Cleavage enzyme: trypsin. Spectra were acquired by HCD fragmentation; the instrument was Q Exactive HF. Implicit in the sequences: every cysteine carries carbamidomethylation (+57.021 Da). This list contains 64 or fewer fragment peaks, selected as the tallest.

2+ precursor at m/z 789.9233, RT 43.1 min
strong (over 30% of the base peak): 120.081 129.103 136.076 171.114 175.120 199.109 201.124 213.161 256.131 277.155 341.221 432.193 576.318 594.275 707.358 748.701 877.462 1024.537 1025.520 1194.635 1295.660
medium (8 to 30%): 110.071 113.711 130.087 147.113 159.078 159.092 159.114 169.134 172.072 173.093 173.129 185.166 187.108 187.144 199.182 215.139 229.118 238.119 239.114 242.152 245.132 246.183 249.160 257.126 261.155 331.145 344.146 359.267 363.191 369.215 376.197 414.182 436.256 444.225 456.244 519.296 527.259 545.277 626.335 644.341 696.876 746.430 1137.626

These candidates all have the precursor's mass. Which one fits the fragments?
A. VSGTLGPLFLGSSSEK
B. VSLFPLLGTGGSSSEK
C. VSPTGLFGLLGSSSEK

C, i.e. VSPTGLFGLLGSSSEK. Match counts for b and y ions: 6 for A, 5 for B and 10 for C.

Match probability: 0.99
Fragment annotation:
120.081: imm F
129.103: y(1)-H2O
130.087: y(1)-NH3
147.113: y(1)
159.114: a(2)
187.108: b(2)
238.119: int. PTG-H2O
256.131: int. PTG
341.221: int. GLLG
363.191: y(3)
369.215: int. PTGL
594.275: y(6)
696.876: y(14)++
707.358: y(7)
877.462: y(9)
1024.537: y(10)
1137.626: y(11)
1194.635: y(12)